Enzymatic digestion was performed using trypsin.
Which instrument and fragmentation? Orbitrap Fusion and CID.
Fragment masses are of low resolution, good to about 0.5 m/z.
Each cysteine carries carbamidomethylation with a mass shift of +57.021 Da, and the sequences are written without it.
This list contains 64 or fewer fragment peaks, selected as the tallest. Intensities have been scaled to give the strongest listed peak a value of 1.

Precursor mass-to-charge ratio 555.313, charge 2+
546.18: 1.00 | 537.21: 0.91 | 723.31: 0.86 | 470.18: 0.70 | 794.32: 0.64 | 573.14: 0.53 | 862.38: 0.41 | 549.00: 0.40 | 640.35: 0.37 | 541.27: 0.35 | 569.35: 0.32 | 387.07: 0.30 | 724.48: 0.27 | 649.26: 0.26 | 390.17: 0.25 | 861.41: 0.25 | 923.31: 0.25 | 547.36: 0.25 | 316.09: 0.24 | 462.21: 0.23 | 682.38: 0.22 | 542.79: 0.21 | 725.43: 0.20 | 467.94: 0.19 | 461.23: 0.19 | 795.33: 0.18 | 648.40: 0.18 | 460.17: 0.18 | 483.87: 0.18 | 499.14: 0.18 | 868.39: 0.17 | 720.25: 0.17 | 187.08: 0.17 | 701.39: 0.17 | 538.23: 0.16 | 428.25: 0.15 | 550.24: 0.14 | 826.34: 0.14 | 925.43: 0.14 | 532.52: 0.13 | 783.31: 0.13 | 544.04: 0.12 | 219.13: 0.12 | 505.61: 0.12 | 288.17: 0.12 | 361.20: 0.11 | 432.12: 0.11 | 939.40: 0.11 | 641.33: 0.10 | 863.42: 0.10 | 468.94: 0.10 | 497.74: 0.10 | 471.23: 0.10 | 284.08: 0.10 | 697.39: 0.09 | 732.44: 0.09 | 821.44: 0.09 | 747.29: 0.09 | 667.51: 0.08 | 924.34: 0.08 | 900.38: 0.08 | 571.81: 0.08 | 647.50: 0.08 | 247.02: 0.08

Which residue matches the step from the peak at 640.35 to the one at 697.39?
A difference of 57.04 is observed; it matches glycine (G), residue mass 57.02.

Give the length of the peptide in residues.
Its length is 11 residues.

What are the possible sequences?
GLAGEIVGEVR[Label:13C(6)15N(4)] (0.99)

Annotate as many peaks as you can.
284.08 y2 | 470.18 y4 | 569.35 y5 | 682.38 y6 | 868.39 y8 | 939.40 y9 | 428.25 b5 | 541.27 b6 | 640.35 b7 | 697.39 b8 | 826.34 b9 | 925.43 b10 | 546.18 precursor-H2O++ | 471.23 y4 iso1 | 641.33 b7 iso1

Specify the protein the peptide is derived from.
Regulator of microtubule dynamics protein 3 (RMDN3, Q96TC7), residues 117 to 127.

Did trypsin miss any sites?
Count: 0.